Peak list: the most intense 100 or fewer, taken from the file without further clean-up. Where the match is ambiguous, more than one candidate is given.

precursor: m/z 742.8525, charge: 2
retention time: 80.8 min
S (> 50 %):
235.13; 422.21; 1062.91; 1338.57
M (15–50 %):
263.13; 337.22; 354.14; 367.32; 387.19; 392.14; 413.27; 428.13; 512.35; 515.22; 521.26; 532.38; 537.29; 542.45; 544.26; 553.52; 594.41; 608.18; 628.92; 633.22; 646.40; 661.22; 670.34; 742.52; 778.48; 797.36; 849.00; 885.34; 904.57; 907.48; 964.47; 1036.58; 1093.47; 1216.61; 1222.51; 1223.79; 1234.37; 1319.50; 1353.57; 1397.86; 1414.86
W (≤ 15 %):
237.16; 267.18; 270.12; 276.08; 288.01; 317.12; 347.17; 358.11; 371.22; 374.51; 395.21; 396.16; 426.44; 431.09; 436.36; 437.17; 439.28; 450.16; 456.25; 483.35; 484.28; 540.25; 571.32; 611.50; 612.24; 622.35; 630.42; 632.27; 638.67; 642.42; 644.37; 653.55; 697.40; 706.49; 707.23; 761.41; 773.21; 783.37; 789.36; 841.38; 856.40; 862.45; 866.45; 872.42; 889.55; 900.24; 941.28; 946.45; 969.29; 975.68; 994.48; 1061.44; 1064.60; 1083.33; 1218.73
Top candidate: YVEGEEQEVFQK
Est. probability: 0.99
Modified residues: none; Formula: C66H97N15O24; Calculated mass: 1483.6831 Da; Mass error: +5.0 ppm; Backbone bonds with an ion: 9 of 11; Order not shown by the fragments: Q7-E8, F10-Q11
Peak identities: 422.21 -> y3, 521.26 -> y4, 778.48 -> y6, 907.48 -> y7, 1036.58 -> y8, 1093.47 -> y9, 1222.51 -> y10, 661.22 -> y11 2+, 263.13 -> b2, 392.14 -> b3, 707.23 -> b6, 964.47 -> b8, 1338.57 -> b11, 761.41 -> y6-NH3, 431.09 -> b4-H2O, 946.45 -> b8-H2O, 235.13 -> a2

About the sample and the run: The sample was taken from Leishmania donovani. Sample details: strain: HU3; material: promastigote cells; time: mid-logarithmic growth phase; medium: RPMI with 10% fetal bovine serum and hemin. Proteolysis: trypsin. MS used: LTQ Orbitrap Velos. Fragment tolerance: 0.5 m/z.